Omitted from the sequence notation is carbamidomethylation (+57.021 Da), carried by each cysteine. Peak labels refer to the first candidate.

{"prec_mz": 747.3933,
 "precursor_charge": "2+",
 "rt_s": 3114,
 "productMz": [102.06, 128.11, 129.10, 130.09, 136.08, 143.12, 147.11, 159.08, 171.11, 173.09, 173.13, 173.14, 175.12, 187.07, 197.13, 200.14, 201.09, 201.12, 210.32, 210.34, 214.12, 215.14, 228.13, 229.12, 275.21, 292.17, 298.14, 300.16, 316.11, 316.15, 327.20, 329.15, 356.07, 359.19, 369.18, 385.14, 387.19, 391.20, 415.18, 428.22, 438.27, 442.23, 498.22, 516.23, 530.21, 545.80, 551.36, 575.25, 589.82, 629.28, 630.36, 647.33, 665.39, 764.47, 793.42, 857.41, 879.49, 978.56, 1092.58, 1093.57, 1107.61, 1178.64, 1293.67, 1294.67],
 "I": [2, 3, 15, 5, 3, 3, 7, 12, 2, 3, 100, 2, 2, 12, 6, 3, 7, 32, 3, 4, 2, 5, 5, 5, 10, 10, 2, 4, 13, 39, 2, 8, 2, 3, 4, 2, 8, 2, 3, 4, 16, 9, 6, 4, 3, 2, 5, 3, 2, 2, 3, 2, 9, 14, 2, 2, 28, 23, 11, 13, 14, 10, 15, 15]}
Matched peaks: y1 +K at 147.11, y2 +K at 275.21, y3 +Y at 438.27, y4 +I at 551.36, y5 +N at 665.39, y6 +V at 764.47, y7 +D at 879.49, y8 +V at 978.56, y9 +E at 1107.61, y10 +A at 1178.64, y10²⁺ at 589.82, y11 +D at 1293.67, b2 +SL at 201.12, b3 +D at 316.15, b4 +A at 387.19, b5 +E at 516.23, y1-H2O at 129.10, y1-NH3 at 130.09, y9-NH3²⁺ at 545.80, b3-H2O at 298.14, b4-H2O at 369.18, b5-H2O at 498.22, a2 at 173.13, a4 at 359.19, int. DA-CO at 159.08, int. AE-CO at 173.09, int. DA at 187.07, int. NI-CO at 200.14, int. AE at 201.09, int. VN at 214.12, int. NI at 228.13, int. LD at 229.12, int. YK at 292.17, int. LDA at 300.16, int. DAE at 316.11, int. VNI at 327.20, int. DVN at 329.15, int. NIY at 391.20, int. DAEV at 415.18, int. DVNI at 442.23, immonium E at 102.06, immonium Y at 136.08, y11 iso1 at 1294.67
Best hit: SLDAEVDVNIYKK (very high, 99%)
PTMs: none
Formula: C66H108N16O23
Mass error: -3.5 ppm
Intensity explained: 87%
Bond coverage: 11 of 12
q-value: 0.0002
Neutral mass: 1492.772 Da
Order not fixed by the main ion series: S1-L2

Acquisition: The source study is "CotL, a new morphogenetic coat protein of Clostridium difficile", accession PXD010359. The sample was obtained from Clostridioides difficile 630. Sample conditions: strain: 630; material: spores; extract: total spore proteins, urea 8 M. The proteins underwent trypsin digestion. Tandem mass spectra were obtained on Q Exactive HF by means of HCD fragmentation.